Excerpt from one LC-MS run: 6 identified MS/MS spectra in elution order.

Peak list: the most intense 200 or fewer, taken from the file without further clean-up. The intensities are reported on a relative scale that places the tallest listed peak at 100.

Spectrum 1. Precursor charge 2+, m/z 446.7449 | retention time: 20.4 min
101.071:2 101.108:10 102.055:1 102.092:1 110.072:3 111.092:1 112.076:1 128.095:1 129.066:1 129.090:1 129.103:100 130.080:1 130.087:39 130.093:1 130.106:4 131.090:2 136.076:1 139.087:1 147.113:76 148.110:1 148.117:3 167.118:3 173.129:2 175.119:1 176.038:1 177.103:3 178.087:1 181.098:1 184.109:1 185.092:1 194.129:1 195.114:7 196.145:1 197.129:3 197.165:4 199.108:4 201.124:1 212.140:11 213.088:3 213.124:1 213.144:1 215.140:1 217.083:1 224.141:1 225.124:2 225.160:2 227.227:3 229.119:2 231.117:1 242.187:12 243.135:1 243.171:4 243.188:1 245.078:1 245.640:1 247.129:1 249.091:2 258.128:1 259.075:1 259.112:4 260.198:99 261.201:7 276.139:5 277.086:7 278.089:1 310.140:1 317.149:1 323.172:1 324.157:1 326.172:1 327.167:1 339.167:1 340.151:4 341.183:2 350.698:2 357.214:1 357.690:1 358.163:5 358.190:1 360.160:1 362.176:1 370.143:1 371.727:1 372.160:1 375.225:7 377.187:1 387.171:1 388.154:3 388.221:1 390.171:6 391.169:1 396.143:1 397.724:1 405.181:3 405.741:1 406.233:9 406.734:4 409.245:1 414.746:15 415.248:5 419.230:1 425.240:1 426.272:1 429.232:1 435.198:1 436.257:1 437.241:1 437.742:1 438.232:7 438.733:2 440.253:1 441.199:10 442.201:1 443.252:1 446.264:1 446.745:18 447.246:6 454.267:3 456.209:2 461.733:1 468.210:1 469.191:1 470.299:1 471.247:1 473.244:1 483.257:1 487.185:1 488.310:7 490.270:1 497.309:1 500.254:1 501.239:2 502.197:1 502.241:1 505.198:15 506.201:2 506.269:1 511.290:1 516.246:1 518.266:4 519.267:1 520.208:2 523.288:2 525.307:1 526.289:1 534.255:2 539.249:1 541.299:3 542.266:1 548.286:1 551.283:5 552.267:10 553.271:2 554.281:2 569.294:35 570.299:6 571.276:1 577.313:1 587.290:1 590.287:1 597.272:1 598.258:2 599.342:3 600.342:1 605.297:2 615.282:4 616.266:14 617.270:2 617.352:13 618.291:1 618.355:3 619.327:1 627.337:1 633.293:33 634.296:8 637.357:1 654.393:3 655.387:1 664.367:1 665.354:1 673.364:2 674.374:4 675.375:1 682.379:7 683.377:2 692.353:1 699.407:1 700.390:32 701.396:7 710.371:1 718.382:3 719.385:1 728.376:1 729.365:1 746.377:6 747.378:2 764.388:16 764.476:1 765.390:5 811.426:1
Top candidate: KM[Oxidation]ELDLK, 99%
Peak identities: 129.103 (y1-H2O+), 260.198 (y2+), 147.113 (y1+), 130.087 (y1-NH3+), 569.294 (b5-CH4SO+), 633.293 (b5+), 700.390 (y6-CH4SO+), 446.745 (p++), 764.388 (y6+), 414.746 (p-CH4SO++), 505.198 (internal-M[Oxidation]ELD), 616.266 (b5-NH3+), 617.352 (y5+), 242.187 (y2-H2O+), 212.140 (b2-CH4SO+), 101.108 (a1+), 634.296 (b5+ iso1), 261.201 (y2+ iso1), 438.232 (p-NH3++), 488.310 (y4+), 375.225 (y3+), 277.086 (internal-M[Oxidation]E), 701.396 (y6-CH4SO+ iso1), 682.379 (b6-CH4SO+), 390.171 (internal-M[Oxidation]EL), 570.299 (b5-CH4SO+ iso1), 447.246 (p++ iso1), 746.377 (b6+), 276.139 (b2+), 765.390 (y6+ iso1), 358.163 (internal-ELD), 415.248 (p-CH4SO++ iso1), 259.112 (b2-NH3+), 518.266 (b4+), 340.151 (internal-ELD-H2O), 615.282 (b5-H2O+), 243.171 (y2-NH3+), 599.342 (y5-H2O+), 618.355 (y5+ iso1), 454.267 (b4-CH4SO+), 718.382 (a6+), 388.154 (b3-NH3+), 148.117 (y1+ iso1), 405.181 (b3+), 341.183 (b3-CH4SO+), 438.733 (p-NH3++ iso1), 506.201 (internal-M[Oxidation]ELD iso1), 617.270 (b5-NH3+ iso1), 501.239 (b4-NH3+), 131.090 (y1-NH3+ iso1), 683.377 (b6-CH4SO+ iso1), 605.297 (a5+), 747.378 (b6+ iso1), 249.091 (internal-M[Oxidation]E-CO), 229.119 (internal-LD), 225.124 (internal-EL-H2O), 259.075 (internal-M[Oxidation]E-H2O), 490.270 (a4+), 201.124 (internal-LD-CO), 102.055 (imm(E)), 500.254 (b4-H2O+), 357.214 (y3-H2O+), 377.187 (a3+), 719.385 (a6+ iso1), 243.135 (internal-EL), 471.247 (internal-ELDL), 387.171 (b3-H2O+), 470.299 (y4-H2O+), 600.342 (y5-H2O+ iso1), 243.188 (y2-H2O+ iso1), 215.140 (internal-EL-CO), 278.089 (internal-M[Oxidation]E iso1), 519.267 (b4+ iso1), 502.241 (b4-NH3+ iso1), 372.160 (internal-M[Oxidation]EL-H2O), 258.128 (b2-H2O+), 213.144 (b2-CH4SO+ iso1), 317.149 (b5++)

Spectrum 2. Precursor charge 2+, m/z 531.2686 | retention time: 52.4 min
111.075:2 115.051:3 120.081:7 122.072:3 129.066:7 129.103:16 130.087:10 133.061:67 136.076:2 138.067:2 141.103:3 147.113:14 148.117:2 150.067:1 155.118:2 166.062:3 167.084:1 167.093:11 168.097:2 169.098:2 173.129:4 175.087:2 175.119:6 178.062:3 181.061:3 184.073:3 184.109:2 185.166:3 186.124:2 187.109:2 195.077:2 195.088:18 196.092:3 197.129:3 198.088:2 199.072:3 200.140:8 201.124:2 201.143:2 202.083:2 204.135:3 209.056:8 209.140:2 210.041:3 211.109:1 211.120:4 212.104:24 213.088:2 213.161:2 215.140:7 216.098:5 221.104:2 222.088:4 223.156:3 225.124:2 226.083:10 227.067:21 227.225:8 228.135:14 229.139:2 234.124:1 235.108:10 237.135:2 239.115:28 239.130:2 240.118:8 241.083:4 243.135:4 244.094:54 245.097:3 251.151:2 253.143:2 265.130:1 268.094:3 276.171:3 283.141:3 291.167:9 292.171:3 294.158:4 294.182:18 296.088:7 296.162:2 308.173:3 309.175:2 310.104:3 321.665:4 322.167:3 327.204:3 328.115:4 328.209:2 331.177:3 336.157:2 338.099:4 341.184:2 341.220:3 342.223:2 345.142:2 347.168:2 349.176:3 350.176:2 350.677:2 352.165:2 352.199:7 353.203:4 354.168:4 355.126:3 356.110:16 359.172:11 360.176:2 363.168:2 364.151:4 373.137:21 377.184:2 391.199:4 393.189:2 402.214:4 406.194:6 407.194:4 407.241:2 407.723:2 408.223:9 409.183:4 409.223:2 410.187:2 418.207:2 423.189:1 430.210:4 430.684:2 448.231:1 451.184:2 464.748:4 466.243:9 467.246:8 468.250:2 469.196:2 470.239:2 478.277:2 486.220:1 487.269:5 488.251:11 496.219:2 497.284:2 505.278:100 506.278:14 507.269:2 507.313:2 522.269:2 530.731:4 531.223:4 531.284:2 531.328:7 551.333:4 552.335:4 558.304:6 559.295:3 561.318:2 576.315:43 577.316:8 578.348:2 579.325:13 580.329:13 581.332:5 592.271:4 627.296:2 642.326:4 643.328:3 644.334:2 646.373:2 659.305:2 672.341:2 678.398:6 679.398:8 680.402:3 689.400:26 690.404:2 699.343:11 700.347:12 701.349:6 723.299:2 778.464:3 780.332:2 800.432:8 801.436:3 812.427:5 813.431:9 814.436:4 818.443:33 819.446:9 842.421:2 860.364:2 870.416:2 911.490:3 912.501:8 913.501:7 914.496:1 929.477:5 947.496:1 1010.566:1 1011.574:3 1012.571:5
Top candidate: DQELAPNFK, 99%
Peak identities: 505.278 (y4+), 244.094 (b2+), 576.315 (y5+), 818.443 (y7+), 689.400 (y6+), 212.104 (internal-PN), 373.137 (b3+), 227.067 (b2-NH3+), 294.182 (y2+), 356.110 (b3-NH3+), 129.103 (y1-H2O+), 506.278 (y4+ iso1), 147.113 (y1+), 359.172 (internal-PNF), 488.251 (y4-NH3+), 226.083 (b2-H2O+), 130.087 (y1-NH3+), 819.446 (y7+ iso1), 408.223 (y3+), 800.432 (y7-H2O+), 577.316 (y5+ iso1), 120.081 (imm(F)), 215.140 (internal-EL-CO), 487.269 (y4-H2O+), 216.098 (a2+), 929.477 (y8-NH3+), 430.210 (internal-APNF), 391.199 (y3-NH3+), 464.748 (y8-H2O++), 243.135 (internal-EL), 283.141 (internal-APN), 355.126 (b3-H2O+), 801.436 (y7-H2O+ iso1), 276.171 (y2-H2O+), 141.103 (internal-AP-CO), 559.295 (y5-NH3+), 245.097 (b2+ iso1), 469.196 (b4-NH3+), 169.098 (internal-AP), 690.404 (y6+ iso1), 253.143 (y4++), 345.142 (a3+), 184.109 (internal-PN-CO), 360.176 (internal-PNF iso1), 409.223 (y3+ iso1), 148.117 (y1+ iso1), 225.124 (internal-EL-H2O), 486.220 (b4+)

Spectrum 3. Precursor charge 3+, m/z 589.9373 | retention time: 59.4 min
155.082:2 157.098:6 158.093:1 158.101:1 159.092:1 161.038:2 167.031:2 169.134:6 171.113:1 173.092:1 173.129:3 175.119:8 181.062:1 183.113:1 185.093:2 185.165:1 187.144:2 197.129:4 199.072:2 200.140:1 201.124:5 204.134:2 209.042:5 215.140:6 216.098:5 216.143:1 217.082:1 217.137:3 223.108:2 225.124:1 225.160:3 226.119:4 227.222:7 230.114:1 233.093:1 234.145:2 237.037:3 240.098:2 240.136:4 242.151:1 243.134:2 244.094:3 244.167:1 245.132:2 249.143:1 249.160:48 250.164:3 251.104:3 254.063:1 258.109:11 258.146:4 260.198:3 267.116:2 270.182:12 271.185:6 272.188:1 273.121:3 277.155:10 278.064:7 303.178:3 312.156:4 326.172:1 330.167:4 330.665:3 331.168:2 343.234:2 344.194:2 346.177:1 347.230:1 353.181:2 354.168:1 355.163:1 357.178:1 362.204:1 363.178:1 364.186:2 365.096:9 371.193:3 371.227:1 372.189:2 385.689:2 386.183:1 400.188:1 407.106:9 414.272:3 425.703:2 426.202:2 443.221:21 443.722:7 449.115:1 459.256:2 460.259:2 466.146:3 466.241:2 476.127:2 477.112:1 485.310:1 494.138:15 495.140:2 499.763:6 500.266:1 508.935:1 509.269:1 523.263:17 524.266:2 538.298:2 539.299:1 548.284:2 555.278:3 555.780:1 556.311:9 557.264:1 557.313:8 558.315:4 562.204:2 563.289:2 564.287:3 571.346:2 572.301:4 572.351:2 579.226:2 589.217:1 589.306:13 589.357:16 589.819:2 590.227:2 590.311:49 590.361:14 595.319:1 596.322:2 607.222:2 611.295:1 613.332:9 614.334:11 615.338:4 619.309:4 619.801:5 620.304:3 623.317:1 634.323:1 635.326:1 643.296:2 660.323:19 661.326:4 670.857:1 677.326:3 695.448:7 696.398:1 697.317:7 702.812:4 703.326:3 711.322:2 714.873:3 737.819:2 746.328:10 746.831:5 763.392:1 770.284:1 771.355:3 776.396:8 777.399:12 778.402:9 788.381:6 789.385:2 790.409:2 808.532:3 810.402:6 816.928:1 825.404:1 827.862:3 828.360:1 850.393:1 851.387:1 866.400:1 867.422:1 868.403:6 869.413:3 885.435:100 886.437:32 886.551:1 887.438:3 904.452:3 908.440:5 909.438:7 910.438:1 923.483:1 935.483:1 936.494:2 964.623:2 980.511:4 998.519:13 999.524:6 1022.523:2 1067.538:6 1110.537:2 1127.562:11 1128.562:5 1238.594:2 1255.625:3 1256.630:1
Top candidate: LYSC[+45.9877]QELPQHGYQR, 90%
Peak identities: 885.435 (y7+), 249.160 (a2+), 886.437 (y7+ iso1), 443.221 (y7++), 660.323 (y5+), 523.263 (y4+), 494.138 (internal-SC[+45.9877]QE), 998.519 (y8+), 1127.562 (y9+), 258.109 (internal-QE), 746.328 (y12++), 277.155 (b2+), 365.096 (internal-SC[+45.9877]Q), 407.106 (internal-C[+45.9877]QE), 175.119 (y1+), 278.064 (internal-C[+45.9877]Q), 443.722 (y7++ iso1), 215.140 (internal-EL-CO), 499.763 (y8++), 788.381 (y6+), 999.524 (y8+ iso1), 868.403 (y7-NH3+), 619.801 (y10-NH3++), 746.831 (y12++ iso1), 1128.562 (y9+ iso1), 209.042 (internal-SC[+45.9877]-CO), 226.119 (internal-PQ), 619.309 (y10-H2O++), 702.812 (y11++), 661.326 (y5+ iso1), 251.104 (internal-YS), 237.037 (internal-SC[+45.9877]), 564.287 (y9++), 250.164 (a2+ iso1), 371.193 (internal-QEL), 887.438 (y7+ iso2), 620.304 (y10-NH3++ iso1), 303.178 (y2+), 827.862 (y13++), 1255.625 (y10+), 555.278 (y9-H2O++), 771.355 (y6-NH3+), 869.413 (y7-NH3+ iso1), 223.108 (internal-YS-CO), 524.266 (y4+ iso1), 243.134 (internal-EL), 364.186 (b3+), 1238.594 (y10-NH3+), 240.098 (internal-QE-H2O), 495.140 (internal-SC[+45.9877]QE iso1), 353.181 (internal-QEL-H2O), 466.241 (y3+), 789.385 (y6+ iso1), 737.819 (y12-NH3++), 643.296 (y5-NH3+), 711.322 (internal-PQHGYQ), 1110.537 (y9-NH3+), 828.360 (y13++ iso1), 386.183 (y6-NH3++), 555.780 (y9-H2O++ iso1), 230.114 (internal-QE-CO), 216.143 (internal-EL-CO iso1), 1256.630 (y10+ iso1), 363.178 (internal-PQH), 770.284 (b6+), 225.124 (internal-EL-H2O), 158.093 (y1-NH3+), 500.266 (y8++ iso1), 233.093 (internal-YS-H2O), 346.177 (b3-H2O+)
Looks chimeric with: ISGLIYEETR, charge 2, m/z 590.82; its peaks: 201.124 (b2+), 258.146 (b3+), 371.227 (b4+), 697.317 (y5+), 810.402 (y6+), 923.483 (y7+), 980.511 (y8+), 1067.538 (y9+)

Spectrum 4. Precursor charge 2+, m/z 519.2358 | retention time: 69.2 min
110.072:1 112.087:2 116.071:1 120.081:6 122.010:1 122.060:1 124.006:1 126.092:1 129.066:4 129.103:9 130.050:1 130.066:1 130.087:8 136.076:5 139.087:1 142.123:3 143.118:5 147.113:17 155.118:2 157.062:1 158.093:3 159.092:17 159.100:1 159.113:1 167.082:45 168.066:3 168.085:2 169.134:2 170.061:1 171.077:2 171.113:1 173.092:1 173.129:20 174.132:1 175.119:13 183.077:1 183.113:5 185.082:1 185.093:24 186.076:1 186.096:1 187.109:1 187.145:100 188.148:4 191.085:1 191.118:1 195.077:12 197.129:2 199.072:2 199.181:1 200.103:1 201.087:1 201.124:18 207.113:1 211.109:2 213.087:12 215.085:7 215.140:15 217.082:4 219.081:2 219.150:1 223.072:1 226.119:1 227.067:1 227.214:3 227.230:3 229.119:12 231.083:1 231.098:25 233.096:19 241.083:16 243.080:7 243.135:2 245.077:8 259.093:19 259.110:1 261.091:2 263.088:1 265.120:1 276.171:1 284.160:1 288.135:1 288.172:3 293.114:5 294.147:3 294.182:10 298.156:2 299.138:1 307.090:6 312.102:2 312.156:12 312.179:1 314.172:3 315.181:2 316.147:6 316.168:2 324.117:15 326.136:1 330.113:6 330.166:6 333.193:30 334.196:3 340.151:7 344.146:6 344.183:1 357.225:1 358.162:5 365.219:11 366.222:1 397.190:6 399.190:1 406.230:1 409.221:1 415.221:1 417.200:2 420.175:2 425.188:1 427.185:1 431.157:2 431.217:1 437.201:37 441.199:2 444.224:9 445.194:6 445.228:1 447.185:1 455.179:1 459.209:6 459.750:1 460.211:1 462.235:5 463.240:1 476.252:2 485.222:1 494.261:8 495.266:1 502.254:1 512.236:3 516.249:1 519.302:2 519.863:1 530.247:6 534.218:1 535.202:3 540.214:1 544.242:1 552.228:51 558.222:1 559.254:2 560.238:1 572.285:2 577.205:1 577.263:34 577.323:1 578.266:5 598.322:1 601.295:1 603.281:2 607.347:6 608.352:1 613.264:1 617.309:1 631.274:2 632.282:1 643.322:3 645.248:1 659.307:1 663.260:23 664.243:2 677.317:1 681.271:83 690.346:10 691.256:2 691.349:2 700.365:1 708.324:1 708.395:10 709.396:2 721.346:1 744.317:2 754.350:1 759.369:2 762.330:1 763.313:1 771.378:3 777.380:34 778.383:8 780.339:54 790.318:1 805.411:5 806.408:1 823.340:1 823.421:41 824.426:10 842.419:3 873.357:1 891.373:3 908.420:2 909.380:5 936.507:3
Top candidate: EMSLDEWK, 99%
Peak identities: 777.380 (y6+), 577.263 (y4+), 333.193 (y2+), 233.096 (a2+), 159.092 (imm(W)), 147.113 (y1+), 690.346 (y5+), 444.224 (y3-H2O+), 129.103 (y1-H2O+), 778.383 (y6+ iso1), 130.087 (y1-NH3+), 243.080 (b2-H2O+), 330.113 (b3-H2O+), 578.266 (y4+ iso1), 462.235 (y3+), 334.196 (y2+ iso1), 759.369 (y6-H2O+), 908.420 (y7+), 559.254 (y4-H2O+), 316.168 (y2-NH3+), 315.181 (y2-H2O+), 691.349 (y5+ iso1), 261.091 (b2+), 445.228 (y3-H2O+ iso1), 463.240 (y3+ iso1), 558.222 (b5-H2O+), 560.238 (y4-NH3+)
Looks chimeric with: TLDTLEAFK, charge 2, m/z 519.28; its peaks: 215.140 (b2+), 294.182 (y2+), 330.166 (b3+), 365.219 (y3+), 431.217 (b4+), 494.261 (y4+), 607.347 (y5+), 708.395 (y6+), 823.421 (y7+), 936.507 (y8+)

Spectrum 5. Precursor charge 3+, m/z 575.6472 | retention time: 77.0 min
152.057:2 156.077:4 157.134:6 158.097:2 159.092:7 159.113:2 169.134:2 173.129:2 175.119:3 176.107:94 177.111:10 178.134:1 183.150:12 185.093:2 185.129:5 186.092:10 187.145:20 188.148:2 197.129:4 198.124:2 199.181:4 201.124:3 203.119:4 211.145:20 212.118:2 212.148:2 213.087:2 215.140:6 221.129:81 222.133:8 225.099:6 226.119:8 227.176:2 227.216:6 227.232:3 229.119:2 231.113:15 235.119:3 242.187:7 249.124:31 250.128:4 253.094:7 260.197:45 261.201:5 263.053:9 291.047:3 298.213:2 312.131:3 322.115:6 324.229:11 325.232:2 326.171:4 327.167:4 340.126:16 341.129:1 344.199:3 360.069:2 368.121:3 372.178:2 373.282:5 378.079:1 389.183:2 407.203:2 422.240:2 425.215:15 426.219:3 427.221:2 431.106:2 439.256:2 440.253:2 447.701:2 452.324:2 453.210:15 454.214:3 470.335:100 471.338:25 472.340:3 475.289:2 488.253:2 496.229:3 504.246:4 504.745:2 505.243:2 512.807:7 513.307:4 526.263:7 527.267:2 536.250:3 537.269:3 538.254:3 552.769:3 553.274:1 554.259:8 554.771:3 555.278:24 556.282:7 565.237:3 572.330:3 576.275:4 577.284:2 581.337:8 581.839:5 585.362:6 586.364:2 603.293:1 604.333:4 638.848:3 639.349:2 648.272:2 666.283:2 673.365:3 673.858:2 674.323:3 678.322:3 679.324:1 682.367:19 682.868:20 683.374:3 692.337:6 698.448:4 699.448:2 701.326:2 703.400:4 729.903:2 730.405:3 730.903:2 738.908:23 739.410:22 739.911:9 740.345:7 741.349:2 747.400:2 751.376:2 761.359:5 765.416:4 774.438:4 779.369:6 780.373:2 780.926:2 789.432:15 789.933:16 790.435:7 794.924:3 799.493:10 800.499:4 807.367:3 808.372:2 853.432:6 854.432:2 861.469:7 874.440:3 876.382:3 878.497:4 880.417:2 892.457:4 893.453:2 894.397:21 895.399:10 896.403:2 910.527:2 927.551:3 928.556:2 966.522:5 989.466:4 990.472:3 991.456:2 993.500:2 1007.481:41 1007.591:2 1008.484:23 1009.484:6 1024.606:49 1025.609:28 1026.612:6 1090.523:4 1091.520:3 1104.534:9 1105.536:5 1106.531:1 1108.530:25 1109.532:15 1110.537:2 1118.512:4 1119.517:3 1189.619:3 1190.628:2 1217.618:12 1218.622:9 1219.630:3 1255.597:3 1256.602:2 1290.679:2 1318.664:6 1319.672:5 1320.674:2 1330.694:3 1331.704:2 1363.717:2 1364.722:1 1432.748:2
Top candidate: FTISDHPQTIDPLLK, 99%
Peak identities: 470.335 (y4+), 221.129 (a2+), 1024.606 (y9+), 260.197 (y2+), 249.124 (b2+), 1025.609 (y9+ iso1), 471.338 (y4+ iso1), 555.278 (internal-PQTID), 738.908 (y13++), 739.410 (y13++ iso1), 187.145 (y3++), 682.868 (y12++ iso1), 211.145 (internal-PL), 682.367 (y12++), 340.126 (internal-SDH), 789.933 (y14++ iso1), 789.432 (y14++), 231.113 (b2-H2O+), 453.210 (internal-ISDH), 183.150 (internal-PL-CO), 324.229 (internal-PLL), 799.493 (y7+), 739.911 (y13++ iso2), 222.133 (a2+ iso1), 226.119 (internal-PQ), 581.337 (y10++), 512.807 (y9++), 790.435 (y14++ iso2), 253.094 (internal-DH), 242.187 (y2-H2O+), 556.282 (internal-PQTID iso1), 585.362 (y5+), 1026.612 (y9+ iso2), 225.099 (internal-DH-CO), 215.140 (internal-TI), 322.115 (internal-SDH-H2O), 373.282 (y3+), 261.201 (y2+ iso1), 581.839 (y10++ iso1), 327.167 (internal-PQT), 197.129 (internal-TI-H2O), 800.499 (y7+ iso1), 250.128 (b2+ iso1), 326.171 (internal-IDP), 199.181 (internal-LL-CO), 513.307 (y9++ iso1), 698.448 (y6+), 344.199 (b3-H2O+), 683.374 (y12++ iso2), 673.365 (y12-H2O++), 201.124 (internal-IS), 472.340 (y4+ iso2), 572.330 (y10-H2O++), 730.405 (y13-H2O++ iso1), 927.551 (y8+), 454.214 (internal-ISDH iso1), 1255.597 (b11+), 235.119 (internal-HP), 638.848 (y11++), 928.556 (y8+ iso1), 1363.717 (y12+), 229.119 (internal-ID), 701.326 (b6+), 173.129 (internal-IS-CO), 780.926 (y14-NH3++), 440.253 (internal-PQTI), 729.903 (y13-H2O++), 639.349 (y11++ iso1), 910.527 (y8-NH3+), 212.148 (internal-PL iso1), 227.176 (internal-LL), 1256.602 (b11+ iso1), 586.364 (y5+ iso1), 699.448 (y6+ iso1), 452.324 (y4-H2O+), 427.221 (internal-TIDP), 730.903 (y13-H2O++ iso2), 325.232 (internal-PLL iso1), 439.256 (internal-IDPL), 198.124 (internal-PQ-CO), 185.093 (internal-DP-CO), 213.087 (internal-DP), 341.129 (internal-SDH iso1), 1364.722 (y12+ iso1)

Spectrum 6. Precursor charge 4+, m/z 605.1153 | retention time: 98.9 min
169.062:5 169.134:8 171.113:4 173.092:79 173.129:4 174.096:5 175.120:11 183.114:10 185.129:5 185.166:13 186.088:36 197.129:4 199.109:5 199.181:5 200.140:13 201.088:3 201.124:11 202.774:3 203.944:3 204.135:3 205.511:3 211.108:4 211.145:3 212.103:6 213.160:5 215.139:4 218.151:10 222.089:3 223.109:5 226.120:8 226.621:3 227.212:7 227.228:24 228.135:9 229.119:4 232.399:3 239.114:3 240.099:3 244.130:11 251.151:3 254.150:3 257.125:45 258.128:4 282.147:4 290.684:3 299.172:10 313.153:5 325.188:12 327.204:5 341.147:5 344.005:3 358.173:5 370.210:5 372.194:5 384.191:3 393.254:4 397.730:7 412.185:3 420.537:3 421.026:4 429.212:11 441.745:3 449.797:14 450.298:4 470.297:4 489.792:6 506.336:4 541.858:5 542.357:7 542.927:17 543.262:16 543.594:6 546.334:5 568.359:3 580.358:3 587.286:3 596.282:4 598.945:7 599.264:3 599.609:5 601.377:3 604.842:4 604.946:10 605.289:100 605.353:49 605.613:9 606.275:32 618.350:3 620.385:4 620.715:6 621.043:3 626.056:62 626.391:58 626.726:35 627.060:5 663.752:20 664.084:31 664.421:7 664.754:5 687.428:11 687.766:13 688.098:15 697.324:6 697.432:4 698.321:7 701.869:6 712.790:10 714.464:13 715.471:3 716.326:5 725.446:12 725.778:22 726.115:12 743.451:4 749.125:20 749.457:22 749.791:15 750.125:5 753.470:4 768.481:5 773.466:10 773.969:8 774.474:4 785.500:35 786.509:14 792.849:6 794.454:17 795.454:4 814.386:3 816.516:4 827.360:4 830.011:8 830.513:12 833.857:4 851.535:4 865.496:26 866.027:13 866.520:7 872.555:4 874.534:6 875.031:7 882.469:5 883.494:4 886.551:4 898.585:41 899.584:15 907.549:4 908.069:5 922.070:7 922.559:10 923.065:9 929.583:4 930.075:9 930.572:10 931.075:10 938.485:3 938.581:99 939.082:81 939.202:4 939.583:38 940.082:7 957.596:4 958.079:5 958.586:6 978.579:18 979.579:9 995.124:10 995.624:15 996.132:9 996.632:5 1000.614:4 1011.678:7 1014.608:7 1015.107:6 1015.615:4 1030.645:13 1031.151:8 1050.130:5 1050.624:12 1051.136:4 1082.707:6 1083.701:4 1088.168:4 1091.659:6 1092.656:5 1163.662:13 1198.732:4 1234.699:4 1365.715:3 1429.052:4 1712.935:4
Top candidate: TAANALPVRVQVDAILALRNIAK, 99%
Peak identities: 938.581 (y17++), 939.082 (y17++ iso1), 173.092 (b2+), 626.056 (y17+++), 626.391 (y17+++ iso1), 257.125 (internal-AAN), 898.585 (y8+), 939.583 (y17++ iso2), 186.088 (internal-AN), 785.500 (y7+), 626.726 (y17+++ iso2), 664.084 (y18+++ iso1), 749.457 (y21+++ iso1), 725.778 (y20+++ iso1), 749.125 (y21+++), 663.752 (y18+++), 978.579 (b19-NH3++), 749.791 (y21+++ iso2), 688.098 (y19+++ iso2), 995.624 (y18++ iso1), 899.584 (y8+ iso1), 786.509 (y7+ iso1), 449.797 (y8++), 200.140 (y2-H2O+), 714.464 (y6+), 687.766 (y19+++ iso1), 1030.645 (y19++), 725.446 (y20+++), 726.115 (y20+++ iso2), 201.124 (y2-NH3+), 244.130 (b3+), 429.212 (b5+), 687.428 (y19+++), 218.151 (y2+), 930.572 (y17-NH3++ iso1), 995.124 (y18++), 931.075 (y17-NH3++ iso2), 299.172 (internal-NAL), 930.075 (y17-NH3++), 228.135 (internal-VQ), 996.132 (y18++ iso2), 226.120 (b3-H2O+), 169.134 (internal-PV-CO), 1031.151 (y19++ iso1), 664.421 (y18+++ iso2), 1011.678 (y9+), 940.082 (y17++ iso3), 542.357 (y10++ iso1), 1082.707 (y10+), 1091.659 (b21-H2O++), 174.096 (b2+ iso1), 664.754 (y18+++ iso3), 996.632 (y18++ iso3), 358.173 (b4+), 185.129 (internal-AL), 370.210 (internal-ANAL), 341.147 (b4-NH3+), 541.858 (y10++), 627.060 (y17+++ iso3), 327.204 (internal-VQV), 750.125 (y21+++ iso3), 768.481 (y7-NH3+), 929.583 (y17-H2O++), 258.128 (internal-AAN iso1), 197.129 (internal-PV), 1083.701 (y10+ iso1), 506.336 (y9++), 450.298 (y8++ iso1), 753.470 (y14-H2O++), 697.432 (y6-NH3+), 393.254 (y7++), 580.358 (internal-PVRVQ), 412.185 (b5-NH3+), 601.377 (y5+), 715.471 (y6+ iso1), 211.145 (internal-LP)

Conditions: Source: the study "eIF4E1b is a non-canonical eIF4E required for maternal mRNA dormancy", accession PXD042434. The sample was taken from Danio rerio. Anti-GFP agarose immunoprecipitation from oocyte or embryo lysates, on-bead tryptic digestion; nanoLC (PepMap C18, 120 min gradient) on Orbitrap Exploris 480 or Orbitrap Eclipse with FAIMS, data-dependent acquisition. Protease: trypsin. Frag. method: HCD.